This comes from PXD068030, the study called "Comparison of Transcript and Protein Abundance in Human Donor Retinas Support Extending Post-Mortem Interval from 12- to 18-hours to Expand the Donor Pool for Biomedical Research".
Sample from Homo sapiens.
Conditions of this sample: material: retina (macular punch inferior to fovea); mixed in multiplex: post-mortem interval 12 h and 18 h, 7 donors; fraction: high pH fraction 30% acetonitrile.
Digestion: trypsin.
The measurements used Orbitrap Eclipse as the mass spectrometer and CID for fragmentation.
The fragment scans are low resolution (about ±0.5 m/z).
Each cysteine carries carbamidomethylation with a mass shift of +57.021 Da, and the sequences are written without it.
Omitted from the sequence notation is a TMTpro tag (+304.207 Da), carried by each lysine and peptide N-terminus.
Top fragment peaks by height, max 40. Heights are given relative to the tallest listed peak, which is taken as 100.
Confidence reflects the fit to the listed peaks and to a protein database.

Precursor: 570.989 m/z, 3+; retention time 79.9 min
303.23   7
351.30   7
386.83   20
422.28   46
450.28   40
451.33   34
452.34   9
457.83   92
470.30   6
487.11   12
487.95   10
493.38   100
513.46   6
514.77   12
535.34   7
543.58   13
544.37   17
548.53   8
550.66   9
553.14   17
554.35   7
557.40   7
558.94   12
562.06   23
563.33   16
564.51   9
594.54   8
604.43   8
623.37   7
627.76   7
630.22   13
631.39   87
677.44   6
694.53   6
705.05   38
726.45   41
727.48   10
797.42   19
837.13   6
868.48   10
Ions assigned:
y2+: 303.23
y3+: 450.28
y4+: 563.33
y5+: 726.45
y6+: 797.42
y7+: 868.48
y8++: 470.30
b3+: 604.43
b5++: 386.83
b6++: 422.28
b7++: 457.83
b8++: 493.38
b10++: 631.39
b11++: 705.05
y5+ 13C: 727.48
Plausible peptides:
1. ALDPAAAAYLFQR (99%)
Mods: only the fixed ones | Elemental formula: C73[13C]7H124N18[15N]2O21 | Calculated monoisotopic mass: 1709.9425 Da | Cleavages seen: 8 of 12 | Precursor neutral mass: 1709.945 Da | Stretches of unproven order: A1-D3, P4-A5, Q12-R13